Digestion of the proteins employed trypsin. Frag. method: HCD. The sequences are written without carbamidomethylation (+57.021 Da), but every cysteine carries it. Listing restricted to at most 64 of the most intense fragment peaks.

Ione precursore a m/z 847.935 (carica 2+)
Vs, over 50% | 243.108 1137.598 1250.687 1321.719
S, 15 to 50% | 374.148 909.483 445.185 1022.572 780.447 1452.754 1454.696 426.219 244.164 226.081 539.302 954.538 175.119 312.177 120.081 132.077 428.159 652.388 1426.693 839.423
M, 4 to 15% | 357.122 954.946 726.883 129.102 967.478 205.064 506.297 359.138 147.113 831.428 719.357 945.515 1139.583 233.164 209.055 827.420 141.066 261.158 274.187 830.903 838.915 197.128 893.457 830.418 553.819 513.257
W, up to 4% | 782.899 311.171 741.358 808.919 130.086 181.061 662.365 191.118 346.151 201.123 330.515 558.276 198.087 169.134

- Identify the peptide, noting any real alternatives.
  1) NQMALDLEQLLNHR	confident

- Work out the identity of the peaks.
  175.119 is y1, 312.177 is y2, 426.219 is y3, 539.302 is y4, 652.388 is y5, 780.447 is y6, 909.483 is y7, 1022.572 is y8, 1137.598 is y9, 1250.687 is y10, 1321.719 is y11, 1452.754 is y12, 726.883 is y12 2+, 243.108 is b2, 374.148 is b3, 445.185 is b4, 226.081 is b2-NH3, 357.122 is b3-NH3, 428.159 is b4-NH3, 346.151 is a3, 839.423 is p-NH3 2+

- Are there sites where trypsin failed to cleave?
  No missed sites.

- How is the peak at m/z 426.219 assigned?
  m/z 426.219 corresponds to y3, i.e. the last 3 residues (NHR), charge 1+.